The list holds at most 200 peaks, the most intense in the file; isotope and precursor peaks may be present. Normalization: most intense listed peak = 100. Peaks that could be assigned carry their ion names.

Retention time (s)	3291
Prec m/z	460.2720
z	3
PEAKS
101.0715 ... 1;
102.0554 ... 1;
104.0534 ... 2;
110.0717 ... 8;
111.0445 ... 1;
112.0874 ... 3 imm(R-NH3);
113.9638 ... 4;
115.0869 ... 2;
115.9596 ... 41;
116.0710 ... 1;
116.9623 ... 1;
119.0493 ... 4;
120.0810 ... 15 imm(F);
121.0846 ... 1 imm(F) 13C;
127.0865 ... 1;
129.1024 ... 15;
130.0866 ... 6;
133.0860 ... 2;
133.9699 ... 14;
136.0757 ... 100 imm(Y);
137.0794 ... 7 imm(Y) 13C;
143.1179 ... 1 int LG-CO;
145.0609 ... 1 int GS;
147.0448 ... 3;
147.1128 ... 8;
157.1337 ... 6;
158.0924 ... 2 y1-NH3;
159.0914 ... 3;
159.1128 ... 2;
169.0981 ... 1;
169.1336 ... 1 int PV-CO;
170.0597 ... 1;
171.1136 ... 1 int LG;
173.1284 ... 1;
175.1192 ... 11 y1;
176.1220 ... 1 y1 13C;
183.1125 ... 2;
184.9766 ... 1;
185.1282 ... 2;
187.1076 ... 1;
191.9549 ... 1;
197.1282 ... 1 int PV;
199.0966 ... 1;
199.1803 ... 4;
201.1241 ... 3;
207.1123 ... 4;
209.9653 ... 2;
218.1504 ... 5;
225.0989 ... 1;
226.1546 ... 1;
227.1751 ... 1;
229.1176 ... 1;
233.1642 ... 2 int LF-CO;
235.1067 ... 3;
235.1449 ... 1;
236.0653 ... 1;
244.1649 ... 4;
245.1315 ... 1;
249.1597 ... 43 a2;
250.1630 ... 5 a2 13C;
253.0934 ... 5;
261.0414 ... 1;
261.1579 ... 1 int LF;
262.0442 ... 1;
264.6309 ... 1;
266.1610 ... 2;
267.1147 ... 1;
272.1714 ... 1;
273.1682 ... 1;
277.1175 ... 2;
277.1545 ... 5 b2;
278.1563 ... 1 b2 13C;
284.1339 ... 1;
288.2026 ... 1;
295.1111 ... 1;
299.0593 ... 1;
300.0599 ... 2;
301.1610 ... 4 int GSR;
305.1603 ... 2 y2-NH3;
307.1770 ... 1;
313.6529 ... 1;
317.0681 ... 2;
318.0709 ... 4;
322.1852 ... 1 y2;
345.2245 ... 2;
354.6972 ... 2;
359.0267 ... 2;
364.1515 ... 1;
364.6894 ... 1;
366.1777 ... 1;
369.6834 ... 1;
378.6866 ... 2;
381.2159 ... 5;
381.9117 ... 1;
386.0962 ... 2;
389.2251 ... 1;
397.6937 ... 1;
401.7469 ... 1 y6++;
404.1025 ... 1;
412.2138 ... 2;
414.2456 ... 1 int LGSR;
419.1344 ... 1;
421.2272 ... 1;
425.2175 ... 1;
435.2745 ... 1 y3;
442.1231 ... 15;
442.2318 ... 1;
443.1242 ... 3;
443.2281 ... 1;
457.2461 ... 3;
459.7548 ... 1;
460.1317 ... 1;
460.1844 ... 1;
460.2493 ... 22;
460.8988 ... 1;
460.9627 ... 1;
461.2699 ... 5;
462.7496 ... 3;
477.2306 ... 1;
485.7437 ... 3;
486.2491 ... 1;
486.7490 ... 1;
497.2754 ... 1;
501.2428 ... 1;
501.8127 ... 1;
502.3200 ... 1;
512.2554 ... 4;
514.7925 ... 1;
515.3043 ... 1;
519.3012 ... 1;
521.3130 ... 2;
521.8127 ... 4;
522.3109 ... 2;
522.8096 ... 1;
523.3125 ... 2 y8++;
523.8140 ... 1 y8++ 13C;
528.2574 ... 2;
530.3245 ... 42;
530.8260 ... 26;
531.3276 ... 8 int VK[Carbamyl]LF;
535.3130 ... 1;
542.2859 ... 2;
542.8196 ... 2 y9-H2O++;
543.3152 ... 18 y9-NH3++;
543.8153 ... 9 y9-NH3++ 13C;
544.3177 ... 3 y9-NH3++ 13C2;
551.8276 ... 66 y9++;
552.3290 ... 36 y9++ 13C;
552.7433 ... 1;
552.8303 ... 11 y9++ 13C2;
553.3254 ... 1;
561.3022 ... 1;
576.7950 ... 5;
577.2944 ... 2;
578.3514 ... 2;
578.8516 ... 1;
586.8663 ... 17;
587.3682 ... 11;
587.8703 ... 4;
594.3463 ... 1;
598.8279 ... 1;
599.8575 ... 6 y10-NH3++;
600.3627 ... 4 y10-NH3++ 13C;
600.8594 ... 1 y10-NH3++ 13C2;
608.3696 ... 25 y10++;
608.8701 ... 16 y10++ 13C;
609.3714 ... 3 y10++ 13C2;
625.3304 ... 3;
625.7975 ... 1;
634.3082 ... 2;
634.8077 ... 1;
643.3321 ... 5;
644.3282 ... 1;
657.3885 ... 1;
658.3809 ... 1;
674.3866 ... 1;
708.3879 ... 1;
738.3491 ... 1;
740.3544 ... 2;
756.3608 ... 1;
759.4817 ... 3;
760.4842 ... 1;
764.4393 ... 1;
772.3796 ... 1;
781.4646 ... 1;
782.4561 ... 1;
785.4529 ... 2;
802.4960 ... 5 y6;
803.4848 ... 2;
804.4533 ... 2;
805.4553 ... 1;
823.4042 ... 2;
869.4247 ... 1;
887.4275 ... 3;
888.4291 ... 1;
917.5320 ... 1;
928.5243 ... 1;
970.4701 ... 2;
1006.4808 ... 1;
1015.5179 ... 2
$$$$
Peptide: YLGSRPVK[Carbamyl]LFR
ID confidence: high
Molecular formula: C64H103N19O15
Precursor error: +4.4 ppm
Explained intensity: 47%
Precursor neutral mass: 1377.794 Da
Residues whose order the peaks leave open: S4-R5, P6-K8

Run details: Sample: Homo sapiens. RNA pull-down with streptavidin magnetic beads; eluted proteins were run on SDS-PAGE and Coomassie stained, then in-gel digested with trypsin and desalted on C18; analysed by nanoLC-MS/MS (60 min gradient, C18) on a Q Exactive HF-X with DDA in positive mode. Protease used: trypsin. The method of fragmentation was HCD.